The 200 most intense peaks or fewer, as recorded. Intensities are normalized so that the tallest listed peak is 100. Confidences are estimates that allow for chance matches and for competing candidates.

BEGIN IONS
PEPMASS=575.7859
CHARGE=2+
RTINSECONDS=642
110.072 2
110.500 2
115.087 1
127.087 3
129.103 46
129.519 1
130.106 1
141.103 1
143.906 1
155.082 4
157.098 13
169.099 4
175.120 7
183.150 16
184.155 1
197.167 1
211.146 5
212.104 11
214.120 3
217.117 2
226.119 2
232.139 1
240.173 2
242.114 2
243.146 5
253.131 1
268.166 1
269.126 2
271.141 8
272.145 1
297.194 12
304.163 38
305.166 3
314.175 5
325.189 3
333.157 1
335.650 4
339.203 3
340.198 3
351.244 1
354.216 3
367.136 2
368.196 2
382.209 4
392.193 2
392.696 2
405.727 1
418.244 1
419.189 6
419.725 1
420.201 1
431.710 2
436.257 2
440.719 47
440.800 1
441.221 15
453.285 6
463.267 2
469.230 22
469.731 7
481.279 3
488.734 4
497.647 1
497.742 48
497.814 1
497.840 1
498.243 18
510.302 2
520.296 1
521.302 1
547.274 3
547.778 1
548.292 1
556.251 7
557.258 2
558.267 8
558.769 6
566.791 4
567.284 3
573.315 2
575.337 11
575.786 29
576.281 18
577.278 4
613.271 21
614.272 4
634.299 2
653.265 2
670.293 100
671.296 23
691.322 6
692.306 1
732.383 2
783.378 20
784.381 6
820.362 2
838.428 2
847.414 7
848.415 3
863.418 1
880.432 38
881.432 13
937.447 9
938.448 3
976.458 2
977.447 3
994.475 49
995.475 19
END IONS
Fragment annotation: 175.120 (y1 +R); 304.163 (y2 +E); 419.189 (y3 +D); 556.251 (y4 +H); 613.271 (y5 +G); 670.293 (y6 +G); 335.650 (y6++); 783.378 (y7 +I); 392.193 (y7++); 880.432 (y8 +P); 440.719 (y8++); 937.447 (y9 +G); 469.230 (y9++); 994.475 (y10 +G); 497.742 (y10++); 547.274 (y11++ +V); 157.098 (b2 +GV); 214.120 (b3 +G); 271.141 (b4 +G); 368.196 (b5 +P); 481.279 (b6 +I); 732.383 (b9 +GGH); 847.414 (b10 +D); 976.458 (b11 +E); 488.734 (b11++); 653.265 (y6-NH3); 431.710 (y8-H2O++); 977.447 (y10-NH3); 253.131 (b4-H2O); 463.267 (b6-H2O); 520.296 (b7-H2O); 129.103 (a2); 243.146 (a4); 340.198 (a5); 453.285 (a6); 575.786 (prec++); 127.087 (int(GP-CO)); 155.082 (int(GP)); 183.150 (int(PI-CO)); 211.146 (int(PI)); 212.104 (int(GGP)); 268.166 (int(GPI)); 325.189 (int(GGPI)); 367.136 (int(GGHD)); 577.278 (int(PIGGHD)); 110.072 (imm. H); 130.106 (a2 iso1); 184.155 (int(PI-CO) iso1); 272.145 (b4 iso1); 305.166 (y2 iso1); 392.696 (y7++ iso1); 441.221 (y8++ iso1); 469.731 (y9++ iso1); 498.243 (y10++ iso1); 547.778 (y11++ iso1); 557.258 (y4 iso1); 614.272 (y5 iso1); 671.296 (y6 iso1); 784.381 (y7 iso1); 848.415 (b10 iso1); 881.432 (y8 iso1); 938.448 (y9 iso1); 995.475 (y10 iso1)
Top hit: GVGGPIGGHDER
Confidence: secure, 99%
PTMs: none
Elemental formula: C47H75N17O17
Calculated mass: 1149.5527 Da
Precursor error: +4.0 ppm
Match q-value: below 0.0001
From protein: ATP-dependent zinc metalloprotease FtsH (ftsH, A0A4P6HJ08)
Stretches of unproven order: none

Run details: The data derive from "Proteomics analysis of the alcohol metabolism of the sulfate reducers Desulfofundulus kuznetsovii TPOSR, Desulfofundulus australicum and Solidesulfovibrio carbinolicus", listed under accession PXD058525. Conditions of this sample: material: cells; genotype: wild type; treatment: electron donor: methanol; dose: 20 mM; medium: sulfate basal medium with cobalt and vitamin B12; time: mid-exponential phase. The sample was digested using trypsin. The instrument was Orbitrap Exploris 480, and the fragmentation method was HCD.